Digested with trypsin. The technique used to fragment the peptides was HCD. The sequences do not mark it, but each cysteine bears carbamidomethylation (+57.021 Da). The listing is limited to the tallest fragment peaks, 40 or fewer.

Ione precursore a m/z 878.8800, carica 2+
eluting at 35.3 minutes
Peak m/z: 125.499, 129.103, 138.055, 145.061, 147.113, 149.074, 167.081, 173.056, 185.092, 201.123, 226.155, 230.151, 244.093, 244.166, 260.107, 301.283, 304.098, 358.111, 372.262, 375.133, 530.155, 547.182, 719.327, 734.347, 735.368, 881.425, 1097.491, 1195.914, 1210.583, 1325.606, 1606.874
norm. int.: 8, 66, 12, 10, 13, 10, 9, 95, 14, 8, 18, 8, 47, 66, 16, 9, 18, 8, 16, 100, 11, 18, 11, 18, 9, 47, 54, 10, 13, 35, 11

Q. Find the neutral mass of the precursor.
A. The expression (m/z − 1.00728) × 2 evaluates to 1755.745 Da.

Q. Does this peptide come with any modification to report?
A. Yes (carbamylation on the N-terminus).

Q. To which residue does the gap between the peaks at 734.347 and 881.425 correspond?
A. gap=147.078; residue=phenylalanine (F); residue mass=147.068

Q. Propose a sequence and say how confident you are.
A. {"[+43.0058]-EMQDLSEFCSDKPK": "99%"}

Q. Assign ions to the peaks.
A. 147.113 y1, 244.166 y2, 372.262 y3, 734.347 y6, 881.425 y7, 1097.491 y9, 1210.583 y10, 1325.606 y11, 173.056 b1, 304.098 b2, 547.182 b4, 129.103 y1-H2O, 226.155 y2-H2O, 530.155 b4-NH3, 145.061 a1, 201.123 int(LS), 244.093 int(QD), 260.107 int(MQ), 375.133 int(MQD)